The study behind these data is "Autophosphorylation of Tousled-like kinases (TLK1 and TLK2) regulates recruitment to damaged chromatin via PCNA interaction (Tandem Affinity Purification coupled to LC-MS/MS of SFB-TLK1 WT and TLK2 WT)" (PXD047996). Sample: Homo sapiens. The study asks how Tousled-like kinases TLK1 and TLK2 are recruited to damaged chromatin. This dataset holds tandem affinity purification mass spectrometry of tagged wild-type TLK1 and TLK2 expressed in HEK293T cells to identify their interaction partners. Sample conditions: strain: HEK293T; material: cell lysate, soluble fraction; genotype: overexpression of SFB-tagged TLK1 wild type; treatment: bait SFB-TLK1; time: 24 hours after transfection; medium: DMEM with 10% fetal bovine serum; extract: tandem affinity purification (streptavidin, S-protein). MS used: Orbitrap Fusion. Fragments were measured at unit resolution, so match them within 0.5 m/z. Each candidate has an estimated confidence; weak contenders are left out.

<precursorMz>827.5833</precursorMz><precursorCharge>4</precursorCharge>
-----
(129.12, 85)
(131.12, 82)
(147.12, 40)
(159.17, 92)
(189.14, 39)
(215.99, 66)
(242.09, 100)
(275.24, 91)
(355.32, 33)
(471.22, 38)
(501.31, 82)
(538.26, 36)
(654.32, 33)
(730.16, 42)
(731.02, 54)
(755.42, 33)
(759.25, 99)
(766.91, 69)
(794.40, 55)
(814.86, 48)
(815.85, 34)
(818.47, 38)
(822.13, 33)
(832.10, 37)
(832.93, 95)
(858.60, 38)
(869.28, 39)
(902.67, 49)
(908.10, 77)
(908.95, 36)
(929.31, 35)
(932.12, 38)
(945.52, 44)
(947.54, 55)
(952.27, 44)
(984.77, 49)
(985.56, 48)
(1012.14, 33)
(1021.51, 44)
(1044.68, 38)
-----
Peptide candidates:
  ASTNNES(+79.97)SNHS(+79.97)FGSLGS(+79.97)LSDKESETPEKK (prob. 10%)
  ASTNNESS(+79.97)NHS(+79.97)FGSLGS(+79.97)LSDKESETPEKK (prob. 10%)
  ASTNNES(+79.97)SNHSFGS(+79.97)LGS(+79.97)LSDKESETPEKK (prob. 10%)
  ASTNNESS(+79.97)NHSFGS(+79.97)LGS(+79.97)LSDKESETPEKK (prob. 10%)
The site of the modification is ambiguous.
Interpreted peaks under the best match:
* 129.12 = y1-H2O
* 131.12 = a2
* 147.12 = y1
* 159.17 = b2
* 275.24 = y2
* 501.31 = y4
* 818.47 = y7
* 908.10 = y16^2
* 947.54 = y8